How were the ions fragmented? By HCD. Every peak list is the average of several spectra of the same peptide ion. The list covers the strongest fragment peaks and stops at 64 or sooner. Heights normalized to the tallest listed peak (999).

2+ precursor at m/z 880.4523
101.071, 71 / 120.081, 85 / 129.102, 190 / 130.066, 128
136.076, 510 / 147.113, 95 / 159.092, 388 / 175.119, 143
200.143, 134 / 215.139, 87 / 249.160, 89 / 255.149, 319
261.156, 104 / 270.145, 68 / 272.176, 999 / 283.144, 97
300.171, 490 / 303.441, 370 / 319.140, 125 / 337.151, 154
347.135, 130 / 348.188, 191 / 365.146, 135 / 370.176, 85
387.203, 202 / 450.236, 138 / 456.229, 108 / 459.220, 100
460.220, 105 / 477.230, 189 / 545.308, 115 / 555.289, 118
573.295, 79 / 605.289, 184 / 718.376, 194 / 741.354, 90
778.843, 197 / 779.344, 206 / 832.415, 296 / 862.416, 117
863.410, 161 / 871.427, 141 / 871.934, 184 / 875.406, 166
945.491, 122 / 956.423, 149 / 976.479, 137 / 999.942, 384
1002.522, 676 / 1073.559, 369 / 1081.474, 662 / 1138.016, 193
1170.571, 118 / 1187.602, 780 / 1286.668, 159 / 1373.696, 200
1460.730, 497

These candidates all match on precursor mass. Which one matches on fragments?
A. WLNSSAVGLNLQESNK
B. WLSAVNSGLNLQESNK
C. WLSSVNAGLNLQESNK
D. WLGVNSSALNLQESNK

The answer is WLSSVNAGLNLQESNK, option C. Matches among the b and y ions: 11 for A, 13 for B, 15 for C and 10 for D.

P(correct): 0.99
Labelled peaks: {"a2": 272.176, "y11": 1187.602, "y9": 1002.522, "y14": 1460.730, "b2": 300.171, "Imm-W": 159.092, "y10": 1073.559, "y7": 832.415, "b3": 387.203, "y13": 1373.696, "y6": 718.376, "y3": 348.188, "y1-18": 129.102, "y4": 477.230, "y5": 605.289, "p-17^2": 871.934, "y12": 1286.668, "y11-17": 1170.571, "b5-18": 555.289, "b4-18": 456.229, "y2": 261.156, "y4-18": 459.220, "y1": 147.113, "b7-17": 741.354, "Imm-Q": 101.071}